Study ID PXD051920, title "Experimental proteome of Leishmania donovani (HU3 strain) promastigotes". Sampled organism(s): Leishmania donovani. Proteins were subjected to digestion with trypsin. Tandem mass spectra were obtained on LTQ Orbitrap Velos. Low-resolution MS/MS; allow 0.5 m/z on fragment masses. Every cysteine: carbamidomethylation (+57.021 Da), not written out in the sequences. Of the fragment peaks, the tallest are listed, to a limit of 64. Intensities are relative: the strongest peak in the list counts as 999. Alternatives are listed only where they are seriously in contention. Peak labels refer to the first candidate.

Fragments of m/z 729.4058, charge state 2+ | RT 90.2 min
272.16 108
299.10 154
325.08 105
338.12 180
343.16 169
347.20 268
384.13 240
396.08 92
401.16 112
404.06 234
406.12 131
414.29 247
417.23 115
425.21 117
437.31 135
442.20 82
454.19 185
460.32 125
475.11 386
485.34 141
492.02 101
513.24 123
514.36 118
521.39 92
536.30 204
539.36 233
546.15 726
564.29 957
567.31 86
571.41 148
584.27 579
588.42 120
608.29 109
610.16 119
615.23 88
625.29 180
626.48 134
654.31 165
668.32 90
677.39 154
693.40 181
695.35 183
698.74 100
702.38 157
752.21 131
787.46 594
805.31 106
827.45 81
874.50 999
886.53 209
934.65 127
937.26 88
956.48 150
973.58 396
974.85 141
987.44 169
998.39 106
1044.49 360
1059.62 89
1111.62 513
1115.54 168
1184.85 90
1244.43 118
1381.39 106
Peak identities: 347.20 = y3 +SLK; 460.32 = y4 +I; 588.42 = y5 +Q; 787.46 = y7 +AQ; 874.50 = y8 +S; 973.58 = y9 +V; 1044.49 = y10 +A; 1115.54 = y11 +A; 272.16 = b3 +AEA; 343.16 = b4 +A; 414.29 = b5 +A; 485.34 = b6 +A; 584.27 = b7 +V; 998.39 = b11; 1111.62 = b12 +I; 325.08 = b4-H2O
Best candidate: AEAAAAVSAQQISLK (99%)
Theoretical neutral mass: 1456.7886 Da
Intensity explained: 38%
Cleavages seen: 9 of 14
Protein's organism: Leishmania donovani
Order taken from the database: A1-A3, A9-Q10, S13-K15